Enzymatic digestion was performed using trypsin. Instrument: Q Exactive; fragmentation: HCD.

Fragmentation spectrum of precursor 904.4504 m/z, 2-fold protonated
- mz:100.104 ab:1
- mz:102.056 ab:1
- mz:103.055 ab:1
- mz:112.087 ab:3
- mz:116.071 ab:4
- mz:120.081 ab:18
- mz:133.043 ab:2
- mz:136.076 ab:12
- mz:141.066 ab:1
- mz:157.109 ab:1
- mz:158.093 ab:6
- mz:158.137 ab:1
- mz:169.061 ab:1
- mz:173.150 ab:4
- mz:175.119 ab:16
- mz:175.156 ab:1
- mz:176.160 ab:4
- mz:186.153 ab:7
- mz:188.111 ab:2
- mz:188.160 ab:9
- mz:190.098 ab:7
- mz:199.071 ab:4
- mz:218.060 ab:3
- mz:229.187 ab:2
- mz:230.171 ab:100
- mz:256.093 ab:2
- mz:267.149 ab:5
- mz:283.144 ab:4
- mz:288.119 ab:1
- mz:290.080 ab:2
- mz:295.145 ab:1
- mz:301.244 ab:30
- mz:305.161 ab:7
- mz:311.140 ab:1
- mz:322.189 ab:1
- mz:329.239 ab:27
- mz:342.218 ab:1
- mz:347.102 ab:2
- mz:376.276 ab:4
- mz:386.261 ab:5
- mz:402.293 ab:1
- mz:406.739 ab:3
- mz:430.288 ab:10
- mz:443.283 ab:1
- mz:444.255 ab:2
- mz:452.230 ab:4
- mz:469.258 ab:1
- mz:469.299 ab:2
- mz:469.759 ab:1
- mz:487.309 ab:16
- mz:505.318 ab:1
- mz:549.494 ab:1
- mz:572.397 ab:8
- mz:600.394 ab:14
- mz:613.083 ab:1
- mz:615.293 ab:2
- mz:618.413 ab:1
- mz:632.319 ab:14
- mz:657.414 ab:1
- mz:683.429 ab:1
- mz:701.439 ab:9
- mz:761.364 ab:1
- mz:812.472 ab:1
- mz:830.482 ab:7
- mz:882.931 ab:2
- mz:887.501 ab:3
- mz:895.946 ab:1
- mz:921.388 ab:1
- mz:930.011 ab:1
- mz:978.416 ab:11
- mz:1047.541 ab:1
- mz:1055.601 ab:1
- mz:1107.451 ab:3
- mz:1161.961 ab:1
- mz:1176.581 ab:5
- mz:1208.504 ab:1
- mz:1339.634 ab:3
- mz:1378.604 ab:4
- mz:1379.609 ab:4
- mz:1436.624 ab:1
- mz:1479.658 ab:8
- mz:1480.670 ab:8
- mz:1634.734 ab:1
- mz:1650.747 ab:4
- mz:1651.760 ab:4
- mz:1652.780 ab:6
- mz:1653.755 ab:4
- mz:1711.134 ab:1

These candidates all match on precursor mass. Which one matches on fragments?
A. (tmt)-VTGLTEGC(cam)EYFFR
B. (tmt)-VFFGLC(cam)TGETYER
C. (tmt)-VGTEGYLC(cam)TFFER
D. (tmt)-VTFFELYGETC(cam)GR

A, that is, (tmt)-VTGLTEGC(cam)EYFFR.

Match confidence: near certain
Fragment annotation: 230.171: whole tag | 301.244: a(1) | 329.239: b(1) | 120.081: F immonium | 487.309: b(3) | 175.119: y(1) | 600.394: b(4) | 632.319: y(4) | 136.076: Y immonium | 978.416: y(7) | 430.288: b(2) | 701.439: b(5) | 572.397: a(4) | 1479.658: y(12) | 1480.670: y(12) iso1 | 305.161: y(2)-NH3 | 830.482: b(6) | 158.093: y(1)-NH3 | 267.149: internal-FF-CO | 1176.581: b(9) | 1379.609: y(11) iso1 | 452.230: y(3)-NH3 | 1378.604: y(11) | 283.144: internal-YF-CO | 887.501: b(7) | 112.087: R-NH3 immonium | 218.060: internal-GC(cam) | 1107.451: y(8) | 1339.634: b(10) | 469.299: b(3)-H2O | 347.102: internal-EGC(cam) | 133.043: C(cam) immonium | 290.080: internal-C(cam)E | 615.293: y(4)-NH3 | 683.429: b(5)-H2O | 1208.504: y(9) | 322.189: y(2) | 402.293: a(2) | 295.145: internal-FF | 921.388: y(6) | 157.109: y(1)-H2O | 288.119: internal-TEG | 311.140: internal-YF | 812.472: b(6)-H2O | 102.056: E immonium | 761.364: y(5) | 1047.541: b(8) | 895.946: prec-NH3++ | 469.258: y(3)